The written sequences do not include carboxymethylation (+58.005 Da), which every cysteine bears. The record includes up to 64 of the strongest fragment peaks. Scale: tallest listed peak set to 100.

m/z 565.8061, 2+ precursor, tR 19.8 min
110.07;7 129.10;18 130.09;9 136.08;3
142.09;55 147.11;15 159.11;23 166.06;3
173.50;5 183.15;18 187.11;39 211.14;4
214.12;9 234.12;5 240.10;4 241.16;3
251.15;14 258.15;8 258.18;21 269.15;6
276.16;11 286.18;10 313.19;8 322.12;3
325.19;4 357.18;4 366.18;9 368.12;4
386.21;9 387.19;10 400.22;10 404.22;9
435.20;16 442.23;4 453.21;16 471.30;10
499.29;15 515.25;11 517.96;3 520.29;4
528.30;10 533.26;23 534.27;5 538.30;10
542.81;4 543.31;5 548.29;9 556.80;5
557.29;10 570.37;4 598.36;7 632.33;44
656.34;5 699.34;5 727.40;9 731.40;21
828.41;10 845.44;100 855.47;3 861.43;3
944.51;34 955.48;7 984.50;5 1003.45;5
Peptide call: QIKDLEQEK
Confidence in the match: 0.60
Fragment assignments: y1-18 129.10; y1-17 130.09; y1 147.11; y2-18 258.15; y2 276.16; y3-18 386.21; y3-17 387.19; y3 404.22; y4-18 515.25; y4 533.26; prec-18^2+ 556.80; prec-17^2+ 557.29; a5 570.37; b5 598.36; b6 727.40; b7 855.47; b8 984.50

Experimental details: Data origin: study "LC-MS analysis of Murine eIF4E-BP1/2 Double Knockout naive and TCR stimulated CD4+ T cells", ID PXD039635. The biological source of the sample is Mus musculus. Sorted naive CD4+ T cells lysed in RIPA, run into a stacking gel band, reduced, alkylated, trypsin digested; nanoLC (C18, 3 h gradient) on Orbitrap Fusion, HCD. Sample details: material: CD4+ T cells. Digested with trypsin. Tandem mass spectra were obtained on Orbitrap Fusion.